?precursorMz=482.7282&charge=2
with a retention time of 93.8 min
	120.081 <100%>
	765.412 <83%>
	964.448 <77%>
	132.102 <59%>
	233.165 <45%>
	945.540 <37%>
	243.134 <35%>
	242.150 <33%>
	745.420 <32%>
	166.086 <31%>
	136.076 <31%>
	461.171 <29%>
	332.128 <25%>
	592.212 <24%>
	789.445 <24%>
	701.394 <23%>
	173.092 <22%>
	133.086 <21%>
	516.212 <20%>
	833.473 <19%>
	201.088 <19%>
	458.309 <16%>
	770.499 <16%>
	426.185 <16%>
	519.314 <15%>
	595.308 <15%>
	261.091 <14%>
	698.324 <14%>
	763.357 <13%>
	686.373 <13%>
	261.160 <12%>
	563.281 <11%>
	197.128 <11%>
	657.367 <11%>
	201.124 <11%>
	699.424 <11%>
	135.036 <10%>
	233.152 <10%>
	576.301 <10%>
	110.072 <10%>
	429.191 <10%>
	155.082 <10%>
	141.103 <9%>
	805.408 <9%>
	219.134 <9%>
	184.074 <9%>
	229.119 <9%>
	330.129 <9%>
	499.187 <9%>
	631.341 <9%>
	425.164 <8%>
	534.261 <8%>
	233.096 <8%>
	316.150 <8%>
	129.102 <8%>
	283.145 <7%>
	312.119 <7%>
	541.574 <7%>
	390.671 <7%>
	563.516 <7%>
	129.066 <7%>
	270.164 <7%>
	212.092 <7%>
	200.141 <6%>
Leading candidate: MEAEMIQL, probability 98%
Theoretical neutral mass: 963.4405 Da
Error: +1.4 ppm
Intensity explained: 25%
Backbone bonds with an ion: 5 of 7
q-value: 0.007
From protein: Myosin-9 (MYH9, P35579)
Species: Homo sapiens
Order not shown by the fragments: M1-E2, I6-Q7
Identified fragments:
	120.081 <100%> [?]
	765.412 <83%> [?]
	964.448 <77%> [precursor]
	132.102 <59%> [y1]
	233.165 <45%> [?]
	945.540 <37%> [?]
	243.134 <35%> [y2-NH3]
	242.150 <33%> [y2-H2O]
	745.420 <32%> [?]
	166.086 <31%> [?]
	136.076 <31%> [?]
	461.171 <29%> [b4]
	332.128 <25%> [b3]
	592.212 <24%> [b5]
	789.445 <24%> [?]
	701.394 <23%> [?]
	173.092 <22%> [?]
	133.086 <21%> [?]
	516.212 <20%> [?]
	833.473 <19%> [?]
	201.088 <19%> [?]
	458.309 <16%> [?]
	770.499 <16%> [?]
	426.185 <16%> [?]
	519.314 <15%> [?]
	595.308 <15%> [?]
	261.091 <14%> [b2]
	698.324 <14%> [?]
	763.357 <13%> [?]
	686.373 <13%> [?]
	261.160 <12%> [?]
	563.281 <11%> [?]
	197.128 <11%> [?]
	657.367 <11%> [?]
	201.124 <11%> [?]
	699.424 <11%> [?]
	135.036 <10%> [?]
	233.152 <10%> [?]
	576.301 <10%> [?]
	110.072 <10%> [?]
	429.191 <10%> [?]
	155.082 <10%> [?]
	141.103 <9%> [?]
	805.408 <9%> [?]
	219.134 <9%> [?]
	184.074 <9%> [?]
	229.119 <9%> [?]
	330.129 <9%> [?]
	499.187 <9%> [?]
	631.341 <9%> [?]
	425.164 <8%> [?]
	534.261 <8%> [?]
	233.096 <8%> [a2]
	316.150 <8%> [?]
	129.102 <8%> [?]
	283.145 <7%> [?]
	312.119 <7%> [?]
	541.574 <7%> [?]
	390.671 <7%> [?]
	563.516 <7%> [?]
	129.066 <7%> [?]
	270.164 <7%> [?]
	212.092 <7%> [?]
	200.141 <6%> [?]

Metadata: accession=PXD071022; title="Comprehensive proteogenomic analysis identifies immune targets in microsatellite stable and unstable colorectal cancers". Organism of origin: Homo sapiens. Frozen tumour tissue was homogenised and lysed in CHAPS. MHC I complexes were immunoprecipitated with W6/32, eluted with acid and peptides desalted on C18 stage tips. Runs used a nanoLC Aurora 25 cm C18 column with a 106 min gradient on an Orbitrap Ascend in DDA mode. The samples were not digested with a protease. Measurements were performed with Orbitrap Ascend as the instrument.